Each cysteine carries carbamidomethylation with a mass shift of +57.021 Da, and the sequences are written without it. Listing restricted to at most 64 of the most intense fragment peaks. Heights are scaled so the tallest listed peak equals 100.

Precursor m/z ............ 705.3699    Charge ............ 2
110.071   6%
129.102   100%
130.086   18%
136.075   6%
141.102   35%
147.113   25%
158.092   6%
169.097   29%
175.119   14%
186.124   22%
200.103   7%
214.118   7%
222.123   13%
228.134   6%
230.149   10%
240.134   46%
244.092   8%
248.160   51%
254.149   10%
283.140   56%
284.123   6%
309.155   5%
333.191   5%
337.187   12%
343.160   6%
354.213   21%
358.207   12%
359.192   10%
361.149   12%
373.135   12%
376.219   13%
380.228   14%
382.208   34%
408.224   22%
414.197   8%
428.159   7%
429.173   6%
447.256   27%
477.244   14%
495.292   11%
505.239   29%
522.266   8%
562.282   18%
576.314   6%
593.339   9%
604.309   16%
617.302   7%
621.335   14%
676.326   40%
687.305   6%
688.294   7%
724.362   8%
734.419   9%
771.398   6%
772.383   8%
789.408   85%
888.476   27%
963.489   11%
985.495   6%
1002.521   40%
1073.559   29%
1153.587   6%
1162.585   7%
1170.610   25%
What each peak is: 147.113 y1 +K | 248.160 y2 +T | 376.219 y3 +Q | 447.256 y4 +A | 562.282 y5 +D | 676.326 y6 +N | 789.408 y7 +L | 888.476 y8 +V | 1002.521 y9 +N | 1073.559 y10 +A | 1170.610 y11 +P | 240.134 b2 +(pyro)-QK | 337.187 b3 +P | 408.224 b4 +A | 522.266 b5 +N | 621.335 b6 +V | 734.419 b7 +L | 963.489 b9 +ND | 1162.585 b11 +AQ | 129.102 y1-H2O | 130.086 y1-NH3 | 230.149 y2-H2O | 358.207 y3-H2O | 359.192 y3-NH3 | 771.398 y7-H2O | 772.383 y7-NH3 | 985.495 y9-NH3 | 1153.587 y11-NH3 | 222.123 b2-H2O | 505.239 b5-NH3 | 604.309 b6-NH3 | 380.228 a4 | 593.339 a6 | 141.102 int PA-CO | 169.097 int PA | 186.124 int NV-CO | 200.103 int AQ | 214.118 int NV | 228.134 int LN | 283.140 int PAN | 343.160 int LND | 382.208 int PANV | 414.197 int LNDA | 429.173 int NDAQ | 495.292 int PANVL
Candidate peptides:
  (pyro)-QKPANVLNDAQTK (0.99)
Modified residues: cyclisation to pyroglutamate on the N-terminus
Molecular formula: C60H100N18O21
Calculated mass: 1408.7310 Da
Matched intensity: 86%
Source protein: Thyroglobulin (TG, P01266)
Taxon: Homo sapiens

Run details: Sample from Homo sapiens. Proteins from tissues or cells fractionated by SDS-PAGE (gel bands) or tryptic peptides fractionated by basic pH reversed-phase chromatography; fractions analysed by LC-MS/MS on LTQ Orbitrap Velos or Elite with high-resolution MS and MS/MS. Conditions of this sample: clinical group: histologically normal; time: adult; material: rectum; extract: basic reversed-phase peptide fractionation; method: basic reversed-phase fractionation, LTQ Orbitrap Elite; fraction: 21. Digestion protease: trypsin. Peptides were fragmented with HCD.